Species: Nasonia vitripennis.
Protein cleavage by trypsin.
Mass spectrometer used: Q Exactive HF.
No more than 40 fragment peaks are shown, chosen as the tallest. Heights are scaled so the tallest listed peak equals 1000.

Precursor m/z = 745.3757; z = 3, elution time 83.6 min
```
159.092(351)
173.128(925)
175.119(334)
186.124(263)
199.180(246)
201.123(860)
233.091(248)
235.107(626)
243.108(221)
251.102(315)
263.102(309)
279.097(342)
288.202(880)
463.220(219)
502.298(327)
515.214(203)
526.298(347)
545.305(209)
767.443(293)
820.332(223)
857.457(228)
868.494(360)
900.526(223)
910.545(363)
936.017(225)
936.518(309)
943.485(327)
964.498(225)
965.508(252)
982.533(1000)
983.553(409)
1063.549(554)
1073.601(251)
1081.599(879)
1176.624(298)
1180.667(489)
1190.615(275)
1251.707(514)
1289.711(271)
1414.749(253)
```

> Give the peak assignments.
y4 = 526.298; y6 +LQ = 767.443; y7 +T = 868.494; y8 +N = 982.533; y9 +V = 1081.599; y10 +V = 1180.667; y11 +A = 1251.707; y15 2+ = 857.457; b2 +YD = 279.097; y8-NH3 = 965.508; a2 = 251.102; int. ADLY = 463.220

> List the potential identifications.
  YDNQADLYAVVNTLQHLEK | 99%

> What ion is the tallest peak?
The signal at m/z 982.533 is annotated y8: the last 8 residues (NTLQHLEK), charge 1+.

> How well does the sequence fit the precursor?
The theoretical value, m/z 745.3744, yields a relative error of +1.7 ppm.

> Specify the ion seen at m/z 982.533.
Ion y8 is the peak at m/z 982.533: the last 8 residues (NTLQHLEK), charge 1+.